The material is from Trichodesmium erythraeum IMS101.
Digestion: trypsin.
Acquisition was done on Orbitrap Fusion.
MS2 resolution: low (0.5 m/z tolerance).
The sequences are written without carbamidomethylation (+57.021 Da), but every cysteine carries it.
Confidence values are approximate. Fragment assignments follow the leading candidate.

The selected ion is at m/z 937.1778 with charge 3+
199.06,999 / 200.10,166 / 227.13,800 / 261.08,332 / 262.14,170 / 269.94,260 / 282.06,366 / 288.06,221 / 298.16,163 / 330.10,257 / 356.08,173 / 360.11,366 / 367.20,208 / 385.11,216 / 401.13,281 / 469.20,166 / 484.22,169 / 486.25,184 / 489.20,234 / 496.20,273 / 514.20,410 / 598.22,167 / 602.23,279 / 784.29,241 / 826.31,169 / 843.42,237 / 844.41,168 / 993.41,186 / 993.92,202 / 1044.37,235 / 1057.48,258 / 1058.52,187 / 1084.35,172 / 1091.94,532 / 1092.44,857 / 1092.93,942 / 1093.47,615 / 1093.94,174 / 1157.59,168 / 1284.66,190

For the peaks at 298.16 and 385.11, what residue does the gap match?
A difference of 86.95 is observed; it matches serine (S), residue mass 87.03.

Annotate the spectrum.
y3 = 261.08, y4 = 360.11, y5 = 489.20, y6 = 602.23, y8 = 843.42, y10 = 1057.48, y12 = 1284.66, y19^2 = 993.41, y21^2 = 1092.44, b2 = 227.13, b3 = 298.16, b4 = 385.11, b5 = 514.20, y8-NH3 = 826.31, y15-H2O^2 = 784.29, b4-H2O = 367.20, b5-H2O = 496.20, a2 = 199.06, a5 = 486.25, y10 13C = 1058.52

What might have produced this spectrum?
* LLASEIPTTLANADDKVVDQLLEVGGK (prob. 0.99)

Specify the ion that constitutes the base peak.
It is a2 at m/z 199.06: the first 2 residues (LL), charge 1+, minus CO.

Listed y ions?
y3, y4, y5, y6, y8, y10, y12, y19 and y21.

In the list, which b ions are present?
b2, b3, b4 and b5.